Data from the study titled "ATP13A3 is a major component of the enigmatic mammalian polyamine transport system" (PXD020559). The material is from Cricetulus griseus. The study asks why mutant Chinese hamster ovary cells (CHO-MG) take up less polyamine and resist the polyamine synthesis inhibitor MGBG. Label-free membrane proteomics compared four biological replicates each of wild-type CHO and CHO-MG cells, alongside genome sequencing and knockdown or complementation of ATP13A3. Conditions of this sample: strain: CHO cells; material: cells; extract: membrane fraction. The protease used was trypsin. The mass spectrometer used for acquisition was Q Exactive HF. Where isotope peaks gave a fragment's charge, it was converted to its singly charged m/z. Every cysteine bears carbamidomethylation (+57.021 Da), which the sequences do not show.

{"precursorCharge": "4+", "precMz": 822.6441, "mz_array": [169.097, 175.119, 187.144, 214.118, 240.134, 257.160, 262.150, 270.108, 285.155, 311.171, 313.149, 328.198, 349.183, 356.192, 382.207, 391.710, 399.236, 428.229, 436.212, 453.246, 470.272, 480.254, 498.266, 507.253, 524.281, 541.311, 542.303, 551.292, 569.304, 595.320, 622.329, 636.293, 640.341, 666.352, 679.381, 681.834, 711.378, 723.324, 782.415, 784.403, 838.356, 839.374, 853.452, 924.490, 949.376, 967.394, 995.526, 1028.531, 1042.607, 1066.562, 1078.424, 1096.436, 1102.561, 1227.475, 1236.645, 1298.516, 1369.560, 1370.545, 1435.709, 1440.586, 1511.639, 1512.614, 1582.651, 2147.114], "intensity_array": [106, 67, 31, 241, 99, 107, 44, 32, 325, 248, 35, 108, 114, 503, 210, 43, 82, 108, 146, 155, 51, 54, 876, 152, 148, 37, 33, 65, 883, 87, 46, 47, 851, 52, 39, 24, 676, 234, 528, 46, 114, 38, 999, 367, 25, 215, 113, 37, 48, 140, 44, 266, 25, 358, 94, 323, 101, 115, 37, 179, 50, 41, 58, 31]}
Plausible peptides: {"AAAAAAAAAAAAAAAAAAAAAAAAAAAAAMEEDSEASSSR": "99%"}
Mods: none
Chemical formula: C132H219N43O53S
Calculated monoisotopic mass: 3286.5484 Da
Mass error: -0.3 ppm
Backbone bonds with an ion: 28 of 39
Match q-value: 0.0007
Precursor neutral mass: 3286.547 Da
Residues the ladder does not order: none
Peak identities: y1+ = 175.119, y2+ = 262.150, y3+ = 349.183, y4+ = 436.212, y5+ = 507.253, y6+ = 636.293, y7+ = 723.324, y8+ = 838.356, y9+ = 967.394, y10+ = 1096.436, y11+ = 1227.475, y12+ = 1298.516, y13+ = 1369.560, y14+ = 1440.586, y15+ = 1511.639, y16+ = 1582.651, b3+ = 214.118, b4+ = 285.155, b5+ = 356.192, b7+ = 498.266, b8+ = 569.304, b9+ = 640.341, b10+ = 711.378, b11+ = 782.415, b12+ = 853.452, b13+ = 924.490, b14+ = 995.526, b15+ = 1066.562, y9-H2O+ = 949.376, y10-H2O+ = 1078.424, b7-H2O+ = 480.254, b8-H2O+ = 551.292, b9-H2O+ = 622.329, a4+ = 257.160, a5+ = 328.198, a7+ = 470.272, a8+ = 541.311